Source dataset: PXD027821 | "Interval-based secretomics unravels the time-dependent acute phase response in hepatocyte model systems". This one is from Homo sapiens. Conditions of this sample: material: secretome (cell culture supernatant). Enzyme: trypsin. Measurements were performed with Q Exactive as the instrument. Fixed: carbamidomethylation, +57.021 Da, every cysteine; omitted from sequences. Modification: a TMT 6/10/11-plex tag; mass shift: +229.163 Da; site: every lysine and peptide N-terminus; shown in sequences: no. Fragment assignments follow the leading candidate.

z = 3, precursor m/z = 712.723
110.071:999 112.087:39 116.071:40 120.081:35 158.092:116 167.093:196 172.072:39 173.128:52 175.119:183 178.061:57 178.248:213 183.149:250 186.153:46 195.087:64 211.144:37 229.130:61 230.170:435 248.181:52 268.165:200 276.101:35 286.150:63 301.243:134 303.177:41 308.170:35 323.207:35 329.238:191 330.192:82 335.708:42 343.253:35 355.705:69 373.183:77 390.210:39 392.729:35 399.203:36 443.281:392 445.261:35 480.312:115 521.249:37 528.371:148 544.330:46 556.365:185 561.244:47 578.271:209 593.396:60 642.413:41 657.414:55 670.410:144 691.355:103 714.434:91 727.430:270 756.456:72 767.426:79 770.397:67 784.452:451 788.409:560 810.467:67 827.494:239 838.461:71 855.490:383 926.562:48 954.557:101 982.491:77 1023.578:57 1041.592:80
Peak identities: 175.119 -> y1 | 303.177 -> y3 | 390.210 -> y4 | 521.249 -> y5 | 578.271 -> y6 | 691.355 -> y7 | 788.409 -> y8 | 982.491 -> y10 | 329.238 -> b1 | 443.281 -> b2 | 556.365 -> b3 | 670.410 -> b4 | 727.430 -> b5 | 784.452 -> b6 | 855.490 -> b7 | 954.557 -> b8 | 1041.592 -> b9 | 158.092 -> y1-17 | 229.130 -> y2-17 | 286.150 -> y3-17 | 373.183 -> y4-17 | 561.244 -> y6-17 | 770.397 -> y8-18 | 767.426 -> b6-17 | 838.461 -> b7-17 | 1023.578 -> b9-18 | 301.243 -> a1 | 528.371 -> a3 | 642.413 -> a4 | 756.456 -> a6 | 827.494 -> a7 | 926.562 -> a8 | 167.093 -> internal GH-28 | 172.072 -> internal NG | 183.149 -> internal PI-28 | 195.087 -> internal GH | 211.144 -> internal PI | 268.165 -> internal PIG | 276.101 -> internal GMS | 308.170 -> internal LGH | 399.203 -> internal PIGM | 110.071 -> immonium H | 112.087 -> immonium R-17 | 230.170 -> whole tag
Leading candidate: VNINGGAVSLGHPIGMSGAR (99%)
Share of listed intensity explained: 85%; Bond coverage: 17 of 19; Protein: Acetyl-CoA acetyltransferase, mitochondrial (ACAT1, P24752); Species: Homo sapiens